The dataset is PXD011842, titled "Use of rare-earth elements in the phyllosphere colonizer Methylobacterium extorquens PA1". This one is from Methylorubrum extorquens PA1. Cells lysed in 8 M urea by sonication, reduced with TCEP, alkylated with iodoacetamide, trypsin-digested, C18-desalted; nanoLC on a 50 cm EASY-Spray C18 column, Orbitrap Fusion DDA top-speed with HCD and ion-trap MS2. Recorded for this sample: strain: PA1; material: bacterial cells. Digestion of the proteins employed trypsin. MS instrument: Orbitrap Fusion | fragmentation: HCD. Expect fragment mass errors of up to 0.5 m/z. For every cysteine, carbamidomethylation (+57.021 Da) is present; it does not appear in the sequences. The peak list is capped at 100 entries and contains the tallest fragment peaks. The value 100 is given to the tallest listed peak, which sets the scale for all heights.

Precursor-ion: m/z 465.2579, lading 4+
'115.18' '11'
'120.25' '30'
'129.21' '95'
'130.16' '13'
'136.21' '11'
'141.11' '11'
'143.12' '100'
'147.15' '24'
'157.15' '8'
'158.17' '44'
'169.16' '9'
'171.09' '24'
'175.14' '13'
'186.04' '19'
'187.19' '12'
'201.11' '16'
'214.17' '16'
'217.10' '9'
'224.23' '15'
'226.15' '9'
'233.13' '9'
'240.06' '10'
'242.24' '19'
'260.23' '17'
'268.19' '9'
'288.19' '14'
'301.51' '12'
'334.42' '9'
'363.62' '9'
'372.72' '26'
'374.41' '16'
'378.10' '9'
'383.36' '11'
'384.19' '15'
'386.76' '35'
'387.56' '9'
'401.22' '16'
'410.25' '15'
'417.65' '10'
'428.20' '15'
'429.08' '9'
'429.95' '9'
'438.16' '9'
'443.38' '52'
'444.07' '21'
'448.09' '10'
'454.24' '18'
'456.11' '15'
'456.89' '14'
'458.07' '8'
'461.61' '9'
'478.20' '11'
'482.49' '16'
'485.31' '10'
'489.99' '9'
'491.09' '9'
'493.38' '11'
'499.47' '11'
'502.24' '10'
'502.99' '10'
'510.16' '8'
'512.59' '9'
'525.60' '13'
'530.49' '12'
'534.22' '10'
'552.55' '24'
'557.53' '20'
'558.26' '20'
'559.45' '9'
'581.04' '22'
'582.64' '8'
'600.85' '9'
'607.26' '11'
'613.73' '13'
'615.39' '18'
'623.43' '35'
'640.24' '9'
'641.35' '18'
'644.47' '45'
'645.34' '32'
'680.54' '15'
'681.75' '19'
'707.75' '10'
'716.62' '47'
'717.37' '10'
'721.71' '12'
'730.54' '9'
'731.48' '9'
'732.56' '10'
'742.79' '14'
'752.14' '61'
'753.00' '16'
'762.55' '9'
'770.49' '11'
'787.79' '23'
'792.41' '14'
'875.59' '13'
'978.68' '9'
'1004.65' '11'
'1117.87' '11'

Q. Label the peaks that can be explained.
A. 129.21 y1-H2O; 143.12 a2; 147.15 y1; 171.09 b2; 260.23 y2; 502.99 y8++; 623.43 y10++; 716.62 y12++; 752.14 y13++; 762.55 y6; 875.59 y7; 1004.65 y8

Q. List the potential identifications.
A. AVNAAADKLEINKEMLK
Estimated probability: 0.99

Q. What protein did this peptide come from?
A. Fe-S cluster assembly ATPase SufC (sufC, A0A1S1P444), residues 123 to 139.